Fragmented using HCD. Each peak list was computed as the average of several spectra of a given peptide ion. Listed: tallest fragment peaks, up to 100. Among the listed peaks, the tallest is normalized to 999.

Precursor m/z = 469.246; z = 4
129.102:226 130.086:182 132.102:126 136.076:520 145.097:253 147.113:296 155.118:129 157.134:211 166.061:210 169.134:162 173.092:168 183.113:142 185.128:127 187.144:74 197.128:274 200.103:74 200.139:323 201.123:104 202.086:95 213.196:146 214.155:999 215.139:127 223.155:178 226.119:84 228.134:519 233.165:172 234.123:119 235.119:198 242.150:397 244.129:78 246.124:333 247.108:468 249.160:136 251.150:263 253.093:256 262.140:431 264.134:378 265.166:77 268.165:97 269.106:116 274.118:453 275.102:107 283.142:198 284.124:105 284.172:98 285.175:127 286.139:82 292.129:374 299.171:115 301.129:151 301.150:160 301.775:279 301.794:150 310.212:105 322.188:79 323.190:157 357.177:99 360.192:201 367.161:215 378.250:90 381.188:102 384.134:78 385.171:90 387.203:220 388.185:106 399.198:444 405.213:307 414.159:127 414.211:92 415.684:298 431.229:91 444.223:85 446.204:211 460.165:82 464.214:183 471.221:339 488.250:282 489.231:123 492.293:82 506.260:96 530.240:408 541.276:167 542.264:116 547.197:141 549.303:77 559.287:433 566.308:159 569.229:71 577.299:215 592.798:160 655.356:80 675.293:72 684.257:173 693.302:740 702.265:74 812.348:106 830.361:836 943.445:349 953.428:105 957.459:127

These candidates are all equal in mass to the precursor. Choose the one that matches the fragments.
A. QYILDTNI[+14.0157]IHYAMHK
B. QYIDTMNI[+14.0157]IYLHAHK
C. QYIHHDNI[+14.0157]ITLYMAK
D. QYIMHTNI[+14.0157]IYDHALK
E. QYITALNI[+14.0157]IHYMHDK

E; QYITALNI[+14.0157]IHYMHDK.

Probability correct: 0.99
Annotated peaks: 129.102 y_1-H2O | 130.086 y_1-NH3 | 136.076 immonium Y | 147.113 y_1 | 200.103 y_3^2+ | 244.129 y_2-H2O | 262.140 y_2 | 264.134 a_2 | 274.118 b_2-H2O | 275.102 b_2-NH3 | 292.129 b_2 | 299.171 internal-ALN | 378.250 internal-I[+14.0157]IH | 381.188 y_3-H2O | 384.134 internal-MHD | 387.203 b_3-H2O | 388.185 b_3-NH3 | 399.198 y_3 | 405.213 b_3 | 414.211 internal-IHY | 415.684 y_6^2+ | 488.250 b_4-H2O | 489.231 b_4-NH3 | 492.293 internal-NI[+14.0157]IH | 506.260 b_4 | 530.240 y_4 | 547.197 internal-YMHD | 549.303 a_5 | 559.287 b_5-H2O | 569.229 internal-HYMH | 577.299 b_5 | 592.798 y_9^2+ | 675.293 y_5-H2O | 693.302 y_5 | 812.348 y_6-H2O | 830.361 y_6 | 943.445 y_7